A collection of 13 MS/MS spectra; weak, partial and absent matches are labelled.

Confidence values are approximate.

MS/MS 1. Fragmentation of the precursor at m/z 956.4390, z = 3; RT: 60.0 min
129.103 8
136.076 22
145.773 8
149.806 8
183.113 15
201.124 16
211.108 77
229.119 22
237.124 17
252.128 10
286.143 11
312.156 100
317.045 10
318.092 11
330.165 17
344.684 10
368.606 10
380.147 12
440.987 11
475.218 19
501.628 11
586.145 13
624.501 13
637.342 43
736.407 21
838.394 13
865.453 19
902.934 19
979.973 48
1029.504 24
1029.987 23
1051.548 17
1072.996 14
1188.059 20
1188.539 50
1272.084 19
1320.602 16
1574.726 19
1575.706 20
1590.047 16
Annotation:
* 637.34 = y5
* 736.41 = y6
* 865.45 = y7
* 1051.55 = y8
* 1574.73 = y13
* 979.97 = y17 2+
* 1029.50 = y18 2+
* 1073.00 = y19 2+
* 1188.06 = y21 2+
* 229.12 = b2
* 330.17 = b3
* 211.11 = b2-H2O
* 312.16 = b3-H2O
* 475.22 = b4-H2O
* 201.12 = a2
* 286.14 = GVE internal
* 318.09 = DDS internal
* 380.15 = TYD internal
* 136.08 = immonium Y
Peptide: (ac)-SVTYDDSVGVEVSSDSFWEVGNYKR
Confidence: 90%
Calculated monoisotopic mass: 2866.2933 Da
Share of listed intensity explained: 62%
Organism: Homo sapiens
Order taken from the database: S1-V2, G9-V12, S13-F17, G21-R25

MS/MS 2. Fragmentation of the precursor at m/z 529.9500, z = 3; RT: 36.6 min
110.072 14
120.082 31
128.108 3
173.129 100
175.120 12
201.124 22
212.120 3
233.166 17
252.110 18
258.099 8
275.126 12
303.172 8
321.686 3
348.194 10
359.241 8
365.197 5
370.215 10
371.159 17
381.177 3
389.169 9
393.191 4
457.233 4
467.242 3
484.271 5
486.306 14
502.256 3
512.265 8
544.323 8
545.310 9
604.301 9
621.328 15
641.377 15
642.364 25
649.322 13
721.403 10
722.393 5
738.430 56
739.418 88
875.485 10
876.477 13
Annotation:
* 175.12 = y1
* 359.24 = y3
* 545.31 = y5
* 642.36 = y6
* 321.69 = y6 2+
* 739.42 = y7
* 370.22 = y7 2+
* 876.48 = y8
* 201.12 = b2
* 348.19 = b3
* 722.39 = y7-NH3
* 173.13 = a2
* 252.11 = NH internal
* 275.13 = HH internal
* 365.20 = INH internal
* 389.17 = NHH internal
* 502.26 = INHH internal
* 512.27 = FINH internal
* 110.07 = immonium H
* 120.08 = immonium F
Peptide: SLFINHHPPGQ(deam)IAR
Confidence: 70%
Other candidates: SLFIN(deam)HHPPGQIAR, probability 20%
The doubt is over which residue is modified.
Organism: Homo sapiens

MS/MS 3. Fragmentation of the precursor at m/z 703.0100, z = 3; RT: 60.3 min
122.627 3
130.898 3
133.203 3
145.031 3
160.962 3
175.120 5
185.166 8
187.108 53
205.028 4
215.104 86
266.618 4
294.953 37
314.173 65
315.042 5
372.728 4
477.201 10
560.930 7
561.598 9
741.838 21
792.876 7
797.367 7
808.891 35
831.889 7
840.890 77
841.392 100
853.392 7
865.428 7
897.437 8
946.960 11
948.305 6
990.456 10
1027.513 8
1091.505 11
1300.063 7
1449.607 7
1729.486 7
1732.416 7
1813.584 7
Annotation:
* 175.12 = y1
* 853.39 = y7
* 990.46 = y8
* 1091.51 = y9
* 741.84 = y12 2+
* 840.89 = y14 2+
* 897.44 = y15 2+
* 215.10 = b2
* 314.17 = b3
* 808.89 = y14-CH4SO 2+
* 831.89 = y14-H2O 2+
* 187.11 = a2
* 477.20 = PTYD internal
* 841.39 = y14 2+ M+1
Peptide: DVVLPTYDITHSM(ox)LEAMR
Confidence: 70%
Other candidates: DVVLPTYDITHSMLEAM(ox)R, probability 20%
The doubt is over which residue is modified.
Organism: Homo sapiens

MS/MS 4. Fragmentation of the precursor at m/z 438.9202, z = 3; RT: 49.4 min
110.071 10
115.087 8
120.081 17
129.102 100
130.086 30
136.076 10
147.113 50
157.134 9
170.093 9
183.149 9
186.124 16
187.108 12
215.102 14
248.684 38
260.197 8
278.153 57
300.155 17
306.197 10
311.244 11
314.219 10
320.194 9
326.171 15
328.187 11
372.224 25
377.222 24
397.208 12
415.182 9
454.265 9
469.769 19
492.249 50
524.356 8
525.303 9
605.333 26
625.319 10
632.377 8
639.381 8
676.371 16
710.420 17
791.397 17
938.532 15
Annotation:
* 147.11 = y1
* 278.15 = y2
* 377.22 = y3
* 492.25 = y4
* 605.33 = y5
* 676.37 = y6
* 791.40 = y7
* 186.12 = b2
* 314.22 = b3
* 524.36 = b5
* 639.38 = b6
* 320.19 = b6 2+
* 710.42 = b7
* 938.53 = b9
* 469.77 = b9 2+
* 129.10 = y1-H2O
* 130.09 = y1-NH3
* 187.11 = DV-CO internal
* 215.10 = DV internal
* 300.16 = LN(deam)A internal
* 326.17 = PLN(deam) internal
* 328.19 = LDV internal
* 397.21 = PLN(deam)A internal
* 415.18 = N(deam)ALD internal
* 454.27 = KPLN(deam) internal
* 625.32 = PLN(deam)ALD internal
Peptide: GKKPLN(deam)ALDVMK
Confidence: 99%
Calculated monoisotopic mass: 1313.7377 Da
Share of listed intensity explained: 76%
Organism: Homo sapiens
Order taken from the database: G1-K2, P4-L5

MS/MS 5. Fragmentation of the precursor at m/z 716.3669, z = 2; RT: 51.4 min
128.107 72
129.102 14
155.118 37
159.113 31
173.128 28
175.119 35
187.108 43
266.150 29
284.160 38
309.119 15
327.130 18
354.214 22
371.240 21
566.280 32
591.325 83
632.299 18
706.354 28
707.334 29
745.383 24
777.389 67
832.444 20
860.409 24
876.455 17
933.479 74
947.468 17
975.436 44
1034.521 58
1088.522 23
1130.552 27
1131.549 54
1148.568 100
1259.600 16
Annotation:
* 175.12 = y1
* 371.24 = y3
* 591.33 = y5
* 706.35 = y6
* 777.39 = y7
* 876.46 = y8
* 933.48 = y9
* 1034.52 = y10
* 1148.57 = y11
* 284.16 = b2
* 354.21 = y3-NH3
* 1130.55 = y11-H2O
* 1131.55 = y11-NH3
* 566.28 = y11-NH3 2+
* 1259.60 = y12-NH3
* 266.15 = b2-H2O
* 128.11 = a1
Peptide: (ac)-LQNTGVADGYPVR
Confidence: 99%
Calculated monoisotopic mass: 1430.7154 Da
Share of listed intensity explained: 67%
Organism: Homo sapiens
Order taken from the database: L1-Q2, G9-Y10, P11-V12

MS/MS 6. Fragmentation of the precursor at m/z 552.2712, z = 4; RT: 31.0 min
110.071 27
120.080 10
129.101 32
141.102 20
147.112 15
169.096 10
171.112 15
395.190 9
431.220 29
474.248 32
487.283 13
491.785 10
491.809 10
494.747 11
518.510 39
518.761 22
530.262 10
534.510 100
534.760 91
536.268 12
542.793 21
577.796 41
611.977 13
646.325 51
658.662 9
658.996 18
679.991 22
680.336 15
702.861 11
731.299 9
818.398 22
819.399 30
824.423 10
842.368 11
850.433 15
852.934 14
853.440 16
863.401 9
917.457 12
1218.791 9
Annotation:
* 147.11 = y1
* 577.80 = y11 2+
* 646.33 = y12 2+
* 431.22 = y12 3+
* 702.86 = y13 2+
* 824.42 = y16 2+
* 852.93 = y17 2+
* 917.46 = y18 2+
* 611.98 = y18 3+
* 679.99 = y20 3+
* 534.51 = y21 4+
* 169.10 = b2
* 731.30 = b8
* 129.10 = y1-H2O
* 141.10 = a2
* 536.27 = prec-CH4SO 4+
* 110.07 = immonium H
* 534.76 = y21 4+ M+1
* 853.44 = y17 2+ M+1
Peptide: APGM(ox)EGTAALHGDSPARPQQAK
Confidence: 90%
Calculated monoisotopic mass: 2205.0597 Da
Share of listed intensity explained: 61%
Organism: Homo sapiens
Order taken from the database: G3-M4, T7-A8, G12-A21

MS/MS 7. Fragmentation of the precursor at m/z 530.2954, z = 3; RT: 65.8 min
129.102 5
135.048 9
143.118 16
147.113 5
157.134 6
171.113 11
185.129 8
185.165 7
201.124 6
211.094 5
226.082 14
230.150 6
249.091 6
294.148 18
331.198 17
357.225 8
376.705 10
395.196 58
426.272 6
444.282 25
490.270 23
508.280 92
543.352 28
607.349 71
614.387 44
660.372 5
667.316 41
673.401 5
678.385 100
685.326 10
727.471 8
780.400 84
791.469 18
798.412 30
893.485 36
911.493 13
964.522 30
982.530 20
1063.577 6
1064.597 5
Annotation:
* 147.11 = y1
* 294.15 = y2
* 395.20 = y3
* 508.28 = y4
* 607.35 = y5
* 678.39 = y6
* 791.47 = y7
* 673.40 = y12 2+
* 685.33 = b6
* 798.41 = b7
* 911.49 = b8
* 982.53 = b9
* 129.10 = y1-H2O
* 230.15 = y2-CH4SO
* 331.20 = y3-CH4SO
* 444.28 = y4-CH4SO
* 490.27 = y4-H2O
* 543.35 = y5-CH4SO
* 614.39 = y6-CH4SO
* 660.37 = y6-H2O
* 727.47 = y7-CH4SO
* 226.08 = b2-H2O
* 667.32 = b6-H2O
* 780.40 = b7-H2O
* 893.49 = b8-H2O
* 964.52 = b9-H2O
* 143.12 = GL-CO internal
* 157.13 = LA-CO internal
* 171.11 = GL internal
* 185.13 = LA internal
* 249.09 = TM(ox) internal
Peptide: ENGLRDILAVLTM(ox)K
Confidence: 99%
Calculated monoisotopic mass: 1587.8654 Da
Share of listed intensity explained: 93%
Organism: Homo sapiens
Order taken from the database: E1-N2, G3-D6

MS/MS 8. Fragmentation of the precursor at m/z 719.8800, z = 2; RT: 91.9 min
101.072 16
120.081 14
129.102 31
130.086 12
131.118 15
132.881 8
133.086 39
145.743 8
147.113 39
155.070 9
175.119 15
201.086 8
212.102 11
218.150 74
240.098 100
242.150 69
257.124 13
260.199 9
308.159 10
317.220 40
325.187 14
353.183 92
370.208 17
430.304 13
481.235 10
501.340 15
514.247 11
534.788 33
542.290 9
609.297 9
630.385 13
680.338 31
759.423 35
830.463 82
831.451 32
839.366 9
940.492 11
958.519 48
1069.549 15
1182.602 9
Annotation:
* 147.11 = y1
* 218.15 = y2
* 317.22 = y3
* 430.30 = y4
* 501.34 = y5
* 630.39 = y6
* 759.42 = y7
* 830.46 = y8
* 958.52 = y9
* 240.10 = b2
* 353.18 = b3
* 481.24 = b4
* 609.30 = b5
* 680.34 = b6
* 129.10 = y1-H2O
* 130.09 = y1-NH3
* 1069.55 = y10-NH3
* 534.79 = y10-H2O 2+
* 212.10 = a2
* 325.19 = a3
* 201.09 = AE internal
* 242.15 = QL internal
* 257.12 = QQ internal
* 370.21 = QLQ internal
* 101.07 = immonium Q
Peptide: (pyro)-QQLQQAEEALVAK
Confidence: 99%
Calculated monoisotopic mass: 1437.7464 Da
Share of listed intensity explained: 80%
Organism: Homo sapiens
Order taken from the database: Q1-Q2

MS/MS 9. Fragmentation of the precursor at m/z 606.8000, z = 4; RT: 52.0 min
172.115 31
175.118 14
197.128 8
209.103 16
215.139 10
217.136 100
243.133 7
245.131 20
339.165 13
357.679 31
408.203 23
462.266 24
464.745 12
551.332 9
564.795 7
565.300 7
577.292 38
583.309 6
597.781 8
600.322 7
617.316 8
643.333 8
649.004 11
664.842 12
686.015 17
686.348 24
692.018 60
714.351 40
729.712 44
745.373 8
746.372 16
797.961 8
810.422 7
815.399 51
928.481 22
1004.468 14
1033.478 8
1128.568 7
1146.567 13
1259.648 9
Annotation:
* 175.12 = y1
* 462.27 = y4
* 577.29 = y5
* 714.35 = y6
* 357.68 = y6 2+
* 815.40 = y7
* 408.20 = y7 2+
* 928.48 = y8
* 464.75 = y8 2+
* 600.32 = y11 2+
* 664.84 = y12 2+
* 746.37 = y13 2+
* 810.42 = y14 2+
Peptide: (ac)-MLEEIM(ox)KYEASILTHDSSIR
Confidence: 75%
Other candidates: (ac)-M(ox)LEEIMKYEASILTHDSSIR, probability 20%
The doubt is over which residue is modified.
Organism: Homo sapiens

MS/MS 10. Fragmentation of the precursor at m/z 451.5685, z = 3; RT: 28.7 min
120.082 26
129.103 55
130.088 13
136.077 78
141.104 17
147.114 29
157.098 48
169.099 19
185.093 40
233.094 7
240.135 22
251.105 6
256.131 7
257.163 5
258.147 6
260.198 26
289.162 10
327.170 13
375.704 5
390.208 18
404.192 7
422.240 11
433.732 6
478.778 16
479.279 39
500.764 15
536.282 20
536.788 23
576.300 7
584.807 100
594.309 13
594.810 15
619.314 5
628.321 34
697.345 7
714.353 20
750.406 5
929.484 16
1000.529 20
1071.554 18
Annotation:
* 147.11 = y1
* 422.24 = y3
* 714.35 = y5
* 929.48 = y7
* 1000.53 = y8
* 500.76 = y8 2+
* 1071.55 = y9
* 536.28 = y9 2+
* 584.81 = y10 2+
* 390.21 = y10 3+
* 628.32 = y11 2+
* 185.09 = b2
* 129.10 = y1-H2O
* 130.09 = y1-NH3
* 257.16 = y2-H2O
* 258.15 = y2-NH3
* 576.30 = y10-NH3 2+
* 619.31 = y11-H2O 2+
* 157.10 = a2
* 141.10 = PA-CO internal
* 169.10 = PA internal
* 240.14 = PAA internal
* 256.13 = SPA internal
* 327.17 = SPAA internal
* 120.08 = immonium F
* 136.08 = immonium Y
* 536.79 = y9 2+ M+1
Peptide: PSPAASKEYFQK
Confidence: 99%
Calculated monoisotopic mass: 1351.6772 Da
Share of listed intensity explained: 81%
Organism: Homo sapiens
Order taken from the database: S6-K7, E8-Y9, F10-Q11

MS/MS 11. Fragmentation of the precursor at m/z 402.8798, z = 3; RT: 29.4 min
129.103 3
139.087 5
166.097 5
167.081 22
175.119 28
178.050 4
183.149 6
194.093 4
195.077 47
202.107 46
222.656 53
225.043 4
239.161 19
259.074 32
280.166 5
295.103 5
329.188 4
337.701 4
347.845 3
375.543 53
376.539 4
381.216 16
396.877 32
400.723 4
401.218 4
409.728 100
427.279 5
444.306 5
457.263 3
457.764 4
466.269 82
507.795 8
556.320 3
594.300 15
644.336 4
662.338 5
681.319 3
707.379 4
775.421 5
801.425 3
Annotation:
* 175.12 = y1
* 444.31 = y3
* 222.66 = y3 2+
* 337.70 = y5 2+
* 381.22 = y6 2+
* 409.73 = y7 2+
* 466.27 = y8 2+
* 427.28 = y3-NH3
* 556.32 = y4-NH3
* 329.19 = y5-NH3 2+
* 801.43 = y7-NH3
* 400.72 = y7-H2O 2+
* 401.22 = y7-NH3 2+
* 457.26 = y8-H2O 2+
* 259.07 = b2-NH3
* 396.88 = prec-H2O 3+
* 457.76 = y8-H2O 2+ M+1
Peptide: QM(ox)LGSTELRR
Confidence: 99%
Calculated monoisotopic mass: 1205.6187 Da
Share of listed intensity explained: 58%
Organism: Homo sapiens
Order taken from the database: Q1-M2, T6-E7, L8-R9

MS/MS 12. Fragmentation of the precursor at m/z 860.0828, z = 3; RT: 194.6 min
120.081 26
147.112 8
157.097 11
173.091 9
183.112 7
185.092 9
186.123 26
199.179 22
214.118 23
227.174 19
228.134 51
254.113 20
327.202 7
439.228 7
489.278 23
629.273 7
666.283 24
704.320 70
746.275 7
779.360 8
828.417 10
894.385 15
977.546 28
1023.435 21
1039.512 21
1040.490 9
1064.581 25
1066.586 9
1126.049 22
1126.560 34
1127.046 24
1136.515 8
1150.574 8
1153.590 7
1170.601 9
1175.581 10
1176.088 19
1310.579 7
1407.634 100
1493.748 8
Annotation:
* 666.28 = y5
* 779.36 = y6
* 894.39 = y7
* 1023.44 = y8
* 1136.52 = y9
* 1310.58 = y11
* 1407.63 = y12
* 704.32 = y12 2+
* 1039.51 = y18 2+
* 214.12 = b2
* 828.42 = b8
* 1170.60 = b11
* 1040.49 = b10-NH3
* 1153.59 = b11-NH3
* 186.12 = a2
* 157.10 = PS-CO internal
* 173.09 = TA internal
* 185.09 = PS internal
* 228.13 = LN internal
* 629.27 = PSSIED internal
* 120.08 = immonium F
Peptide: NVNTALNTTQIPSSIEDIFNDDR via the M+1 peak
Confidence: 90%
Calculated monoisotopic mass: 2576.2354 Da
Share of listed intensity explained: 60%
Organism: Homo sapiens
Order taken from the database: N1-V2, N3-A5, L6-T8, T9-I11, F19-R23

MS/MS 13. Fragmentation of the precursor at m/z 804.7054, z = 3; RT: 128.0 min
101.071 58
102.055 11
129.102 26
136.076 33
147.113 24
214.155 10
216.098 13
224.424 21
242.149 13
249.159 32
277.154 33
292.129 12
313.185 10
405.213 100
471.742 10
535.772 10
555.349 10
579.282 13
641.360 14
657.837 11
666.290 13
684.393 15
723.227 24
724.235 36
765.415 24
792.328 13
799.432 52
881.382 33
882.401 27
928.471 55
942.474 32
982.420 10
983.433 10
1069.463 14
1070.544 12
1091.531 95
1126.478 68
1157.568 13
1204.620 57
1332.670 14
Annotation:
* 147.11 = y1
* 666.29 = y5
* 881.38 = y7
* 982.42 = y8
* 1069.46 = y9
* 1126.48 = y10
* 555.35 = b5
* 684.39 = b6
* 942.47 = b8
* 471.74 = b8 2+
* 1070.54 = b9
* 535.77 = b9 2+
* 1157.57 = b10
* 579.28 = b10 2+
* 129.10 = y1-H2O
* 101.07 = immonium Q
* 102.06 = immonium E
Peptide: KIAELEEEQSQGSTTNSDWMK via the M+1 peak
Confidence: 90%
Calculated monoisotopic mass: 2410.0958 Da
Share of listed intensity explained: 34%
Organism: Homo sapiens
Order taken from the database: K1-L5, T15-N16, S17-M20

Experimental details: Organism of origin: Homo sapiens. Protein cleavage by trypsin. Peptides were fragmented with HCD.